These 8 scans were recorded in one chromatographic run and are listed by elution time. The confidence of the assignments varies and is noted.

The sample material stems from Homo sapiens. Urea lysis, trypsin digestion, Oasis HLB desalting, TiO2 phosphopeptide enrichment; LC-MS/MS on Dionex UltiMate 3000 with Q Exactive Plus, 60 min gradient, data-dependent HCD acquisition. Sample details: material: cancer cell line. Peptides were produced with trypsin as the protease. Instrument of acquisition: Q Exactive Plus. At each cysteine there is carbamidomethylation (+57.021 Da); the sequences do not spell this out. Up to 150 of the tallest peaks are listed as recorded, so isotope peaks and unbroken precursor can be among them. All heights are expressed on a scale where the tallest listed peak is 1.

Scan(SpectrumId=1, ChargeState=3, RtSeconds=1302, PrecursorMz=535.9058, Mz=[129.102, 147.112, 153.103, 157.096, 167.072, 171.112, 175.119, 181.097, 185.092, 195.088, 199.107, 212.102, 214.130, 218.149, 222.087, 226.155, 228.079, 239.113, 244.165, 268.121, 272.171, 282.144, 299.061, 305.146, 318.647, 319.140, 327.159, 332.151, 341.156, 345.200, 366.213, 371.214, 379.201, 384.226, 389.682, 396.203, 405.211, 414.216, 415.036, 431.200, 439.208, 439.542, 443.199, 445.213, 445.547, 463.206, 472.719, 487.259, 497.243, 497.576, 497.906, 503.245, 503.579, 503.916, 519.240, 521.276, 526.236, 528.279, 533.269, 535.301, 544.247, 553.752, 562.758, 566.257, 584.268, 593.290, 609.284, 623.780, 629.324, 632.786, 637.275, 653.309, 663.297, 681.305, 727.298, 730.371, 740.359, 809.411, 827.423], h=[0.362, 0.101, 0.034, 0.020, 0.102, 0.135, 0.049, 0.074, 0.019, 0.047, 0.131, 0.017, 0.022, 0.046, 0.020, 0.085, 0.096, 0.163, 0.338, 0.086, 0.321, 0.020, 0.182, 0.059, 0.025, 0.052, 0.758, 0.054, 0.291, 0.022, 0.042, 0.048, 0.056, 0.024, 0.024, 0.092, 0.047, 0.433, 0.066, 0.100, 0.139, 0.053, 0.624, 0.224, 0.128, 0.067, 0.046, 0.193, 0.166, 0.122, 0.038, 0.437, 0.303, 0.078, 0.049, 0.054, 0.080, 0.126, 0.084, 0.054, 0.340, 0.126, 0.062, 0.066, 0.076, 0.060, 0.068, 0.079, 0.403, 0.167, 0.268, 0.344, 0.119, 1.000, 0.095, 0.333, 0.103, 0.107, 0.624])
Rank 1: GRNDTHPTTGSAS[Phospho]PK
Probability: 90%
Lower-ranked matches: GRNDTHPTTGS[Phospho]ASPK - 5%
Same sequence; the site is what is uncertain.
Bonds covered: 10 of 14
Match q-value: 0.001
Organism: Homo sapiens
Specificity: one end was not made by the enzyme
Peak identities (top candidate): b6 681.305, b4 443.199, y9-H3PO4 827.423, p-H3PO4 3+ 503.245, y9-H3PO4 2+ 414.216, y7-H3PO4 629.324, y1-H2O 129.102, a6 653.309, b5 544.247, y2 244.165, y8-H3PO4 730.371, p-H3PO4 3+ M+1 503.579, b6 2+ 341.156, b13-H3PO4 2+ 632.786, int TH 239.113, int PT-CO 171.112, int PT 199.107, b11-H2O 2+ 553.752, y6-H3PO4 528.279, b6-H2O 663.297, y1 147.112, b8-H2O 2+ 431.200, y7 727.298, y2-H2O 226.155, y11-H3PO4 2+ 533.269, b5-H2O 526.236, p-H3PO4 3+ M+2 503.916, int PT-H2O 181.097, y9 2+ 463.206, b11 2+ 562.758, b6-H2O 2+ 332.151, b10 2+ 519.240, y4-H3PO4 384.226, b7 2+ 389.682, b2 214.130, y3-H3PO4 2+ 157.096

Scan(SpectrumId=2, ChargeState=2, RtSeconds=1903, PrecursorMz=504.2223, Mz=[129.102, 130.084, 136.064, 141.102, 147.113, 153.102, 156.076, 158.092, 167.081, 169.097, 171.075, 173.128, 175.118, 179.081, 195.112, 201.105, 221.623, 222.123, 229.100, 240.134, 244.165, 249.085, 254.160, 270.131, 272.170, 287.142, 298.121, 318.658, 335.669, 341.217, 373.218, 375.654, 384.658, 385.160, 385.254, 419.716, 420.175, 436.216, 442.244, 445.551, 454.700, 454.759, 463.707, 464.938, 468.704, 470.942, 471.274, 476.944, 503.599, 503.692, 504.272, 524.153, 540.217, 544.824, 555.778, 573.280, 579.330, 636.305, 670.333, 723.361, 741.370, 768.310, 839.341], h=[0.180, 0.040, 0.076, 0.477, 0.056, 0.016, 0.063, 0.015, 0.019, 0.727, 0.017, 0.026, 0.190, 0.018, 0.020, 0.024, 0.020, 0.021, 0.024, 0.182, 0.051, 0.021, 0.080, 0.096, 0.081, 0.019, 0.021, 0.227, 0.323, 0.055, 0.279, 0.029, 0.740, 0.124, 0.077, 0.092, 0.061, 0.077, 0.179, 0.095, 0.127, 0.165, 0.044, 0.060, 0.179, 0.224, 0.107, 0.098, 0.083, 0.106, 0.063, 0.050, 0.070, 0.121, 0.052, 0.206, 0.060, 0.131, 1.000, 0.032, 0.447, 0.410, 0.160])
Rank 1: APAPMS[Phospho]PTR
Probability: 99%
Bonds covered: 6 of 8
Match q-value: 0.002
Organism: Homo sapiens
Specificity: one end was not made by the enzyme
Peak identities: y6-H3PO4 670.333, y6 2+ 384.658, b2 169.097, a2 141.102, y7-H3PO4 741.370, y6 768.310, y6-H3PO4 2+ 335.669, y3 373.218, y5-H3PO4 573.280, y1 175.118, b3 240.134, y8 2+ 468.704, y4-H3PO4 442.244, y7 839.341, y6 2+ M+1 385.160, y8-H3PO4 2+ 419.716, y4 540.217, y7 2+ 420.175, y6-H2O 2+ 375.654, int PM 229.100, int PM-CO 201.105, b3-H2O 222.123, y4-H3PO4 2+ 221.623, y5-H3PO4 2+ 287.142, y1-NH3 158.092

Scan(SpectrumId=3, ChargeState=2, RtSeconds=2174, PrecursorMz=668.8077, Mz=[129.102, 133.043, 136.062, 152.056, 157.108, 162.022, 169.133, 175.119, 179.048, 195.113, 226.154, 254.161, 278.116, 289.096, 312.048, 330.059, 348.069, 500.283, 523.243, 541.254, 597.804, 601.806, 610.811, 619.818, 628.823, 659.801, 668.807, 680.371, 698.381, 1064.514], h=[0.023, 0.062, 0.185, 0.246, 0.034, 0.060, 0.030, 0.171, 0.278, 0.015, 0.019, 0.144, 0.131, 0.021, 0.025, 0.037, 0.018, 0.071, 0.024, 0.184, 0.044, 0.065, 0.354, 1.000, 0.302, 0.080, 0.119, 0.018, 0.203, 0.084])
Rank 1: RPSMS[Phospho]PTPLDR
Probability: 75%
Lower-ranked matches: anything else - 25%
Peak identities: p-H3PO4 2+ 619.818, y6 698.381, b5-H3PO4 541.254, y1 175.119, b2 254.161, p 2+ 668.807, b10-H3PO4 1064.514, p-H2O 2+ 659.801, y4 500.283, y1-H2O 157.108, y6-H2O 680.371

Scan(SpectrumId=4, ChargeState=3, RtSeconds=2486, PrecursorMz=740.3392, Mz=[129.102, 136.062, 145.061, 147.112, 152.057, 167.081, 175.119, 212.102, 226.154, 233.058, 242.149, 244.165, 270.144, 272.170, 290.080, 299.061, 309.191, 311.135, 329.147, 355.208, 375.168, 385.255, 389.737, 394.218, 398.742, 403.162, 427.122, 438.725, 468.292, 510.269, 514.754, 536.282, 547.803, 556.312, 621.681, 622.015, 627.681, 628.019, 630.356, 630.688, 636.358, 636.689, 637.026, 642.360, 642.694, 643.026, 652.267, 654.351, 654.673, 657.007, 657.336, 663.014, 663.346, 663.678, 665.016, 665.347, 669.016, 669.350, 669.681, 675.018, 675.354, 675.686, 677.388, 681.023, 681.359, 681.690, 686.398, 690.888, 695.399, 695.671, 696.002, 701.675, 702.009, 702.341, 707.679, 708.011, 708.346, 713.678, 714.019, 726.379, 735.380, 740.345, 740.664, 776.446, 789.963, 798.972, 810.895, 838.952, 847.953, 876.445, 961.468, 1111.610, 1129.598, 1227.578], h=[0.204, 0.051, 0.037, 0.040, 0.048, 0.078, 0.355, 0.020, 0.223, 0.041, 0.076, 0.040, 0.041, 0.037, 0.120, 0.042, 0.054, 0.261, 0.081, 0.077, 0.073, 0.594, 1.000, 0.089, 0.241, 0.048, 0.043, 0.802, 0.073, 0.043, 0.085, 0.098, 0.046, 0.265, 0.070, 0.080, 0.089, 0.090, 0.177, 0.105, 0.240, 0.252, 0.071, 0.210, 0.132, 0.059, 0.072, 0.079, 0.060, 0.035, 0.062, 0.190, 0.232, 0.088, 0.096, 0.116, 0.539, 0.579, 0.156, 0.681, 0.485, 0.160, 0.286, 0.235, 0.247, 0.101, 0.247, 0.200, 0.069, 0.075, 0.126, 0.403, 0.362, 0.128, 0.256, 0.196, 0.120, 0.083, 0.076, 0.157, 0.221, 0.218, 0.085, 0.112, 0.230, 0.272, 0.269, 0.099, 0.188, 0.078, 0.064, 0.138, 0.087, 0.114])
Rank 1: SGTT[Phospho]PKPVINST[Phospho]PGRT[Phospho]PLR
Probability: 50%
Lower-ranked matches: SGTT[Phospho]PKPVINS[Phospho]TPGRT[Phospho]PLR - 20%; SGT[Phospho]TPKPVINST[Phospho]PGRT[Phospho]PLR - 10%; S[Phospho]GTTPKPVINST[Phospho]PGRT[Phospho]PLR - 5%
Same sequence; the site is what is uncertain.
Organism: Homo sapiens
Peak identities (top candidate): y7-H3PO4 2+ 389.737, y7 2+ 438.725, y3 385.255, y1 175.119, p-H3PO4 3+ 707.679, y13-H3PO4 2+ 735.380, p-H3PO4 3+ M+1 708.011, y15-H3PO4 2+ 847.953, p-H3PO4 3+ M+2 708.346, b4-H3PO4 329.147, y7 876.445, y4-H3PO4 468.292, b7 2+ 375.168, b6 652.267, b9 961.468, b4 427.122, b2 145.061

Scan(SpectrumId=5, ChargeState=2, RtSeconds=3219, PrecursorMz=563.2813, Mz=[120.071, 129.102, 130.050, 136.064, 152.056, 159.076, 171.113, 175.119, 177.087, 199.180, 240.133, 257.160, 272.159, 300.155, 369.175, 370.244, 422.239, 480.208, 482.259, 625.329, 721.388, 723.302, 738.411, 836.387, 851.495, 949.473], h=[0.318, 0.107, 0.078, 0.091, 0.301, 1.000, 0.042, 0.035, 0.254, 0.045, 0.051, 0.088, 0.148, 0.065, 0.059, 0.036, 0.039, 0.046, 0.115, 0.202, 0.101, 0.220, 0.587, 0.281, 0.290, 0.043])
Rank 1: KQS[Phospho]LGELIGT
Probability: 90%
Bonds covered: 4 of 9
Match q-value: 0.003
Organism: Homo sapiens
Specificity: one end was not made by the enzyme
Peak identities: y2-H2O 159.076, b7-H3PO4 738.411, b8-H3PO4 851.495, b7 836.387, y2 177.087, b6 723.302, b6-H3PO4 625.329, y3-H2O 272.159, b2 257.160, int LGE 300.155, b2-NH3 240.133, b8 949.473, int LG 171.113

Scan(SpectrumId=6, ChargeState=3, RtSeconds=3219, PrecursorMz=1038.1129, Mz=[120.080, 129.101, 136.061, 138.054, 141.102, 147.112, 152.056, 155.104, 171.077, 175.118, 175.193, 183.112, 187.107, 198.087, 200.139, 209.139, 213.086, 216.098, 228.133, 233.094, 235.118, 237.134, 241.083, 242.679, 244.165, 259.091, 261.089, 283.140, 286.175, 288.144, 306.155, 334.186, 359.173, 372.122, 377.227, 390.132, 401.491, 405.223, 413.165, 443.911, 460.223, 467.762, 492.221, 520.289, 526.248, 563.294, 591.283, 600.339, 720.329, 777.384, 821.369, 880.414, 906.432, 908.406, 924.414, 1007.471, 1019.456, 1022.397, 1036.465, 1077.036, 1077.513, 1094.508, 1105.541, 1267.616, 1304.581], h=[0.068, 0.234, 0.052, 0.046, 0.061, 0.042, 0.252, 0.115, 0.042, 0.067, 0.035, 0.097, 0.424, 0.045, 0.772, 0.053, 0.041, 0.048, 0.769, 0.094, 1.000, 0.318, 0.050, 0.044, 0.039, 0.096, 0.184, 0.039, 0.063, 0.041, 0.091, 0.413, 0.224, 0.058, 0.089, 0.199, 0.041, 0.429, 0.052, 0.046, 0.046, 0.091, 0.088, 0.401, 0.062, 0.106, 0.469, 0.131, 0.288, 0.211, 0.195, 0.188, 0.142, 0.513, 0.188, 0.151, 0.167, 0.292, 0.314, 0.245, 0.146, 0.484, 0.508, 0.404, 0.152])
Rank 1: NIMTQQKDS[Phospho]FEMEEVQSTEGEAPHVPA
Probability: 75%
Lower-ranked matches: NIMT[Phospho]QQKDSFEMEEVQSTEGEAPHVPA - 15%
Same sequence; the site is what is uncertain.
Organism: Homo sapiens
Peak identities (top candidate): a2 200.139, b2 228.133, y11 1094.508, y4-H2O 405.223, y2 187.107, int PHV 334.186, y5 520.289, b3 359.173, y8 777.384, int EME 390.132, b11-H3PO4 1304.581, y10 1007.471, y9 906.432, int APH 306.155, immonium F 120.080, y3 286.175, int EME-H2O 372.122, b4 460.223

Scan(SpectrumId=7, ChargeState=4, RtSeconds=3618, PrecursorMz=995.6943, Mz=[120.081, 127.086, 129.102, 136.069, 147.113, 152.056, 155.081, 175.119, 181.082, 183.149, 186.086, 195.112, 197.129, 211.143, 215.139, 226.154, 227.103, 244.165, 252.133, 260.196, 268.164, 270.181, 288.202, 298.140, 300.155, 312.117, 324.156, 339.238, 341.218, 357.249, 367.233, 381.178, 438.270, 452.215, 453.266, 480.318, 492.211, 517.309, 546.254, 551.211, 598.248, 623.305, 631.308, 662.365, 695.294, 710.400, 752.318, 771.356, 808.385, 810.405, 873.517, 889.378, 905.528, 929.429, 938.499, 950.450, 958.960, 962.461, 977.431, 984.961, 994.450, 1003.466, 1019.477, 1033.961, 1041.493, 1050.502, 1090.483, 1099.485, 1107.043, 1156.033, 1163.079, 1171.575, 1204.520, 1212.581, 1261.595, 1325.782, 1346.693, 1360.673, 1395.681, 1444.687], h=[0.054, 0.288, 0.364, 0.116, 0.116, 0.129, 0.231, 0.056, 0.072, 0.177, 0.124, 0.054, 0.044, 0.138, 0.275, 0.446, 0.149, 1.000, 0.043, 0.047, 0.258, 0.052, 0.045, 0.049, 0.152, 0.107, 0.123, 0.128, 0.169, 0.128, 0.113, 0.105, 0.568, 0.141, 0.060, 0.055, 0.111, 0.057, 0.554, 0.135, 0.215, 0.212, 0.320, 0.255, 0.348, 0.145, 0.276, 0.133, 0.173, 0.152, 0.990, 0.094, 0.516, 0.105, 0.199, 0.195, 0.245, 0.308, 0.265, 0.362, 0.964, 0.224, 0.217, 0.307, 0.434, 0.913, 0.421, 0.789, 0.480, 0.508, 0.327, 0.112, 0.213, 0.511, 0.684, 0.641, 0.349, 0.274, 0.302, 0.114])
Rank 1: LEGPPEANADPLGVLINS[Phospho]DS[Phospho]ES[Phospho]DKEEKPQHSVIPK
Probability: 85%
Lower-ranked matches: anything else - 15%
Bonds covered: 11 of 34
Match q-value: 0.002
Organism: Homo sapiens
Peak identities: y2 244.165, b13 1261.595, y8 905.528, y2-H2O 226.154, y1-H2O 129.102, a2 215.139, b14 1360.673, b10-NH3 977.431, int PLG 268.164, int PQHSVI 662.365, int PEANAD 598.248, b6 623.305, y16-H3PO4 2+ 950.450, b8 808.385, int LIN 341.218, b3 300.155, y12 2+ 710.400, y3 357.249, y3-H2O 339.238, int PPE 324.156, y1 147.113, y25-H3PO4 2+ 1444.687, int PLGV 367.233, int EGPP 381.178, y8 2+ 453.266, y9 2+ 517.309, int PLGVL 480.318, int LGV 270.181, int PEA 298.140, int GPP 252.133

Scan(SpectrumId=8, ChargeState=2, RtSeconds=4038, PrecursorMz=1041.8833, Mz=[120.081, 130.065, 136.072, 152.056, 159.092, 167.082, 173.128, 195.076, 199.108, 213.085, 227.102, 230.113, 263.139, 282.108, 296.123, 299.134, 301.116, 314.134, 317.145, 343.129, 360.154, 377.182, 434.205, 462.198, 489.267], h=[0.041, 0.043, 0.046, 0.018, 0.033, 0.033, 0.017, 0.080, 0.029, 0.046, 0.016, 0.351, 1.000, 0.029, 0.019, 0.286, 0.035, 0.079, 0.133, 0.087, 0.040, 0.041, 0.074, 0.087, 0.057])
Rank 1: TQSYPTDWS[Phospho]DDESNNPF
Probability: 35%
Lower-ranked matches: TQSYPTDWSDDES[Phospho]NNPF - 25%; TQSYPT[Phospho]DWSDDESNNPF - 10%; anything else - 30%
Same sequence; the site is what is uncertain.
Peak identities (top candidate): y2 263.139, b2 230.113, b3-H2O 299.134, b3 317.145, b4-H2O 462.198, int PTD 314.134, b2-NH3 213.085, y3 377.182, immonium F 120.081, y3-NH3 360.154, immonium W 159.092, int PT 199.108, int PTD-H2O 296.123